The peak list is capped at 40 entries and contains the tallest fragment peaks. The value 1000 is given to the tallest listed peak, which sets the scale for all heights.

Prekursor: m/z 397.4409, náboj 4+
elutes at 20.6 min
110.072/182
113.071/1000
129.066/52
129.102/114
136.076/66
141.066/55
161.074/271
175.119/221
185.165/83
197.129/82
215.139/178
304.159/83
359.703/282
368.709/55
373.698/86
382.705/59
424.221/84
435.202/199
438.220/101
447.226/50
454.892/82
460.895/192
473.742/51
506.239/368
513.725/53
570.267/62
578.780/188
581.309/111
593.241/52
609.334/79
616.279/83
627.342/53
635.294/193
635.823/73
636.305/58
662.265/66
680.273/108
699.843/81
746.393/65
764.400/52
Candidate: GMEIIRDHEAMER, high, 99%
Modifications: none | Elemental formula: C64H107N21O22S2 | Backbone bonds with an ion: 6 of 12 | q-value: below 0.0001 | Observed mass: 1585.734 Da
Peak labels: y(1) +R 175.119; y(2) +E 304.159; y(3) +M 435.202; y(4) +A 506.239; y(9)^2 578.780; y(11)^2 +EI 699.843; y(8)-NH3^2 513.725; y(9)-NH3^2 570.267; a(2) 161.074; immonium H 110.072

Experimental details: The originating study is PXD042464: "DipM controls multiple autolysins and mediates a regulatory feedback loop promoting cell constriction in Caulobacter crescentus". Source organism: Caulobacter vibrioides. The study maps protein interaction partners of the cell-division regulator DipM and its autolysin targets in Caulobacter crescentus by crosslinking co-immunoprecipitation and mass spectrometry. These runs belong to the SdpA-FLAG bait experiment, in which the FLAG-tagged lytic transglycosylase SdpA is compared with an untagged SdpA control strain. Recorded for this sample: strain: NA1000 derivative; material: cells; extract: anti-FLAG co-immunoprecipitation after formaldehyde crosslinking. The protein sample was treated with trypsin for digestion. Peptides were fragmented with HCD and the spectra were recorded on Q Exactive Plus.